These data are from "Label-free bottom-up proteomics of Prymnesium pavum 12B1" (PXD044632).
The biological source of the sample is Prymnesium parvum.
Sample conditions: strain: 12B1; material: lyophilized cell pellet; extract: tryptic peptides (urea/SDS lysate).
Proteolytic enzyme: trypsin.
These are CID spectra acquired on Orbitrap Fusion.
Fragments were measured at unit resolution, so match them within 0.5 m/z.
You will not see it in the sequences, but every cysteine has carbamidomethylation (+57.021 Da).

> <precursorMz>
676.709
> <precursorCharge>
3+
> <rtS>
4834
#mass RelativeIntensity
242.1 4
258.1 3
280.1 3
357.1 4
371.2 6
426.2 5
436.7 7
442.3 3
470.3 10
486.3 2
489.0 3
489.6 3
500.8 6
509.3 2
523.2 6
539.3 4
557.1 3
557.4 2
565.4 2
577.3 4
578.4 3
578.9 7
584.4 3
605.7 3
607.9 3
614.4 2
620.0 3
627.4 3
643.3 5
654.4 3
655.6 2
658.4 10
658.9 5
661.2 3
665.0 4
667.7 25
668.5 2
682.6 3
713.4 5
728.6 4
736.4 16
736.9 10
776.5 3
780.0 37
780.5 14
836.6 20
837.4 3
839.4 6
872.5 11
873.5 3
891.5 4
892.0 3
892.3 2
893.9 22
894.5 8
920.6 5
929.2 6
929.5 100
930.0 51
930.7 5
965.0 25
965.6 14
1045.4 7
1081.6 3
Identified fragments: y8 at 872.5, y11²⁺ at 607.9, y12²⁺ at 658.4, y14²⁺ at 736.4, y15²⁺ at 780.0, y16²⁺ at 836.6, y17²⁺ at 893.9, y18²⁺ at 929.5, y19²⁺ at 965.0, b3 at 242.1, b5 at 470.3, b6 at 557.4, b7 at 614.4, b8 at 713.4, b12²⁺ at 578.9, b13²⁺ at 627.4, b6-H2O at 539.3, y8 isotope at 873.5
Candidate peptides:
1) VAADLSGVTLTKPEIEVASK - 99%
Calculated monoisotopic mass: 2027.1150 Da | Matched intensity: 51% | Cleavages seen: 11 of 19 | Source protein: Ras-related protein Rab-28 (AB1Y20_015291, A0AB34K0Z2) | Residues: 206-225 | Taxon: Prymnesium parvum